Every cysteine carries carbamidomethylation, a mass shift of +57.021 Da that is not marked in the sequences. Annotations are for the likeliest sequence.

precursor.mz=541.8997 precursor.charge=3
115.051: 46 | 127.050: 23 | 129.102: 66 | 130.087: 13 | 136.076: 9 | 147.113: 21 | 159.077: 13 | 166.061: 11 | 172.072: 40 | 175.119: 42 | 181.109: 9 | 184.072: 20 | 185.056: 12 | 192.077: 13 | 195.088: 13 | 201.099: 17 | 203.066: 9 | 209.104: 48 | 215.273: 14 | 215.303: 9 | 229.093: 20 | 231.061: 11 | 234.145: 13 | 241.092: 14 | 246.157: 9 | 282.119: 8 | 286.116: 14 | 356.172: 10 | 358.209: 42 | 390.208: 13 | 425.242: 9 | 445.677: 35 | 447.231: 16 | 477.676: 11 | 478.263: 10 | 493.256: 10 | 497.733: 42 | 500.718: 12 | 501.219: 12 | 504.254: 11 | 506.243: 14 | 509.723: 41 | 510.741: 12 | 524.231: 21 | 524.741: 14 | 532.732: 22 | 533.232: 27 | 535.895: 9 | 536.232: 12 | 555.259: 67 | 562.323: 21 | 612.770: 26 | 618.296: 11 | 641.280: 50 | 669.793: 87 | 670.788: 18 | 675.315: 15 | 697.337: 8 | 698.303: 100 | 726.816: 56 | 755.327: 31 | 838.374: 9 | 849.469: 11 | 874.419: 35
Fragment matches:
175.12 y1
390.21 y4
447.23 y5
504.25 y6
618.30 y8
675.32 y9
838.37 y10
555.26 y12^2
612.77 y13^2
641.28 y14^2
669.79 y15^2
698.30 y16^2
726.82 y17^2
755.33 y18^2
115.05 b2
172.07 b3
229.09 b4
286.12 b5
201.10 a4
535.90 p-H2O^3
159.08 AS internal
203.07 DD-CO internal
231.06 DD internal
136.08 Imm-Y
536.23 p-H2O^3 13C
Top candidate: GGGGGGGDDRYGGGGGGASR, 0.99
Formula: C61H94N26O27 | Protein: Eukaryotic translation initiation factor 3 subunit A (EIF3a, D7FZL6) | Residues: 899-918

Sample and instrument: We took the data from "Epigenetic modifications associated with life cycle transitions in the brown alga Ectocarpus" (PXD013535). The sample was sourced from Ectocarpus siliculosus. Digestion was done with trypsin. Peptides were fragmented with HCD and the spectra were recorded on Q Exactive HF-X.